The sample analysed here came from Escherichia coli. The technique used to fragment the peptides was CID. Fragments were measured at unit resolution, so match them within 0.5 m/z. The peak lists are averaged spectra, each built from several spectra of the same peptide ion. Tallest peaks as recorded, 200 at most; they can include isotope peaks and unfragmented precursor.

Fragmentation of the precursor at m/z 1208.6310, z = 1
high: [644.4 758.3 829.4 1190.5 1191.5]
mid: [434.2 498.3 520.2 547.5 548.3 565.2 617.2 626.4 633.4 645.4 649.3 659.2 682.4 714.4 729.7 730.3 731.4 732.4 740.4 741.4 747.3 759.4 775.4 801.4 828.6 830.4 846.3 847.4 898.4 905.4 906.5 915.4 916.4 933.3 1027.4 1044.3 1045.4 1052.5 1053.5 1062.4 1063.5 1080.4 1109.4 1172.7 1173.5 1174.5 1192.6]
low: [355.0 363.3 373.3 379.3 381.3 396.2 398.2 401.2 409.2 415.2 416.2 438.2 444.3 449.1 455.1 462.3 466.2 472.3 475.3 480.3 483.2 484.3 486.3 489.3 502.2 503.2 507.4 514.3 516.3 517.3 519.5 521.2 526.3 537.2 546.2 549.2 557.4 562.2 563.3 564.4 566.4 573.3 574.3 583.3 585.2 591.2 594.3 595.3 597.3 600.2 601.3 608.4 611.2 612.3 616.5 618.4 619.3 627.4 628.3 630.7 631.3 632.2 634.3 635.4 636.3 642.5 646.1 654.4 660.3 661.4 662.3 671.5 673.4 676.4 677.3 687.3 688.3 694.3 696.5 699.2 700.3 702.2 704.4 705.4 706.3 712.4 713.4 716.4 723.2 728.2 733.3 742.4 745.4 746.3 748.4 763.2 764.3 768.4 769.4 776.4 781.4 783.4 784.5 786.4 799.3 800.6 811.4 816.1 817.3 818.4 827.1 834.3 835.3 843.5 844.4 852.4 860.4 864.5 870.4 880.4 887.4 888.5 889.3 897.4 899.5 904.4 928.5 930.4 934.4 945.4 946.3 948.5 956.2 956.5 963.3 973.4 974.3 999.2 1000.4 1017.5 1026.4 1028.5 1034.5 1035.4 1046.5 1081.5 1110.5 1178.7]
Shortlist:
1) VGFFNPIASEK	99%
Calculated mass: 1207.6237 Da | Matched intensity: 42% | Source protein: Small ribosomal subunit protein bS16 (rpsP, P0A7T3)
Peak annotations: 434.2 (y4); 644.4 (y6); 758.3 (y7); 1052.5 (y9); 775.4 (b7); 846.3 (b8); 933.3 (b9); 1062.4 (b10); 626.4 (y6-H2O); 829.4 (b8-NH3); 915.4 (b9-H2O); 747.3 (a7); 905.4 (y8 or a9); 1190.5 (p-H2O); 627.4 (y6-H2O isotope); 645.4 (y6 isotope); 759.4 (y7 isotope); 776.4 (b7 isotope); 830.4 (b8-NH3 isotope); 847.4 (b8 isotope); 916.4 (b9-H2O isotope); 934.4 (b9 isotope); 1053.5 (y9 isotope); 1063.5 (b10 isotope)